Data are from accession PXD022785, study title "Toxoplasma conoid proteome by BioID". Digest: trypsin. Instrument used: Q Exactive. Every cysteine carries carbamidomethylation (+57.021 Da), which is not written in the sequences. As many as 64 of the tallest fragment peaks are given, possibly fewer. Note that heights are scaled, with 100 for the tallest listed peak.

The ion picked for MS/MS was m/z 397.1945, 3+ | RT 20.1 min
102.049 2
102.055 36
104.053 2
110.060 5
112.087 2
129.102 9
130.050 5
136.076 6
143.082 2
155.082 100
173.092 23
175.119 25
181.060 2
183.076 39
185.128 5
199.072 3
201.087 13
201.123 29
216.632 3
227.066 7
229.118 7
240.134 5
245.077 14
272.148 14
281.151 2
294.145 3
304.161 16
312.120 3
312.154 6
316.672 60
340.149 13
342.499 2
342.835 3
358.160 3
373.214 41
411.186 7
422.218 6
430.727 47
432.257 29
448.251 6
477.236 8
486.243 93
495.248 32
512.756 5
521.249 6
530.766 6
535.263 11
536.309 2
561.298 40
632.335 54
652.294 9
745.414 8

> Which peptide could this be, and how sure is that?
1. EAEDLAEKER 99%

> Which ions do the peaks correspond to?
175.119: y1, 304.161: y2, 432.257: y3, 216.632: y3++, 561.298: y4, 281.151: y4++, 632.335: y5, 316.672: y5++, 745.414: y6, 373.214: y6++, 430.727: y7++, 495.248: y8++, 530.766: y9++, 201.087: b2, 272.148: y4-H2O++, 422.218: y7-NH3++, 486.243: y8-H2O++, 183.076: b2-H2O, 312.120: b3-H2O, 102.055: a1, 173.092: a2, 185.128: internal LA, 201.123: internal DL-CO, 227.066: internal ED-H2O, 229.118: internal DL, 245.077: internal ED, 340.149: internal EDL-H2O, 358.160: internal EDL, 112.087: imm R-NH3

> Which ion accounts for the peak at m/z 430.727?
The peak at m/z 430.727 belongs to y7++, i.e. the last 7 residues (DLAEKER), charge 2+.

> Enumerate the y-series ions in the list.
y1, y2, y3, y4, y5, y6, y7, y8 and y9.